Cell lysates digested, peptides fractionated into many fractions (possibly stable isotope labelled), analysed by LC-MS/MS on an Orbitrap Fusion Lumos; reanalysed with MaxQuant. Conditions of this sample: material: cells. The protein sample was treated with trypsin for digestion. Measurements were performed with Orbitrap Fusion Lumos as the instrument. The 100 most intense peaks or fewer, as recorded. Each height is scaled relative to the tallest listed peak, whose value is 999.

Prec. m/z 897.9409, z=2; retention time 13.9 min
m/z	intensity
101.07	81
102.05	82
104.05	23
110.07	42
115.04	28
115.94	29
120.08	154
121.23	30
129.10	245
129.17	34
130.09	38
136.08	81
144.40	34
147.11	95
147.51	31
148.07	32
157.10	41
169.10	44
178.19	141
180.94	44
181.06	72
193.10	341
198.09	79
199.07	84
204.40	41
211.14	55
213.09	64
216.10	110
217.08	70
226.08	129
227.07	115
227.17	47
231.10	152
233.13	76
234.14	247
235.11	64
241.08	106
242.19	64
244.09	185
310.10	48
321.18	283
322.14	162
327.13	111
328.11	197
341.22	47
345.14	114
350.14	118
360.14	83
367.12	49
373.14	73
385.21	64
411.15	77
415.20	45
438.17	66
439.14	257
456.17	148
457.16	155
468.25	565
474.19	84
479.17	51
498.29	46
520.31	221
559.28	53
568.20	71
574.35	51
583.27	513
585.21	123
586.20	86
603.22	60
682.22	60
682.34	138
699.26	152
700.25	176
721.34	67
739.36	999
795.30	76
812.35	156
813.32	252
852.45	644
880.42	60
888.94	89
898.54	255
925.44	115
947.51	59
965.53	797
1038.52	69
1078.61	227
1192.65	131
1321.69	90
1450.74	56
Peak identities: 147.11 (y1), 234.14 (y2), 321.18 (y3), 468.25 (y4), 583.27 (y5), 682.34 (y6), 739.36 (y7), 852.45 (y8), 965.53 (y9), 1078.61 (y10), 1192.65 (y11), 1321.69 (y12), 1450.74 (y13), 244.09 (b2), 345.14 (b3), 474.19 (b4), 603.22 (b5), 129.10 (y1-H2O), 130.09 (y1-NH3), 947.51 (y9-H2O), 226.08 (b2-H2O), 227.07 (b2-NH3), 327.13 (b3-H2O), 328.11 (b3-NH3), 456.17 (b4-H2O), 457.16 (b4-NH3), 585.21 (b5-H2O), 586.20 (b5-NH3), 699.26 (b6-H2O), 812.35 (b7-H2O), 813.32 (b7-NH3), 101.07 (a1), 216.10 (a2), 888.94 (precursor-H2O++), 157.10 (internal-GV), 199.07 (internal-DT-H2O), 213.09 (internal-TE-H2O), 217.08 (internal-DT), 227.17 (internal-IL), 231.10 (internal-TE), 235.11 (internal-FS), 322.14 (internal-FSS), 341.22 (internal-NIL), 350.14 (internal-DFS), 360.14 (internal-TEE), 373.14 (internal-EEN), 385.21 (internal-LGVD), 102.05 (imm. E), 120.08 (imm. F)
Leading candidate: QDTEENILLGVDFSSK (prob. 99%)
Mods: none
Error: -0.6 ppm
Backbone bonds with an ion: 14 of 15
Order not fixed by the main ion series: Q1-D2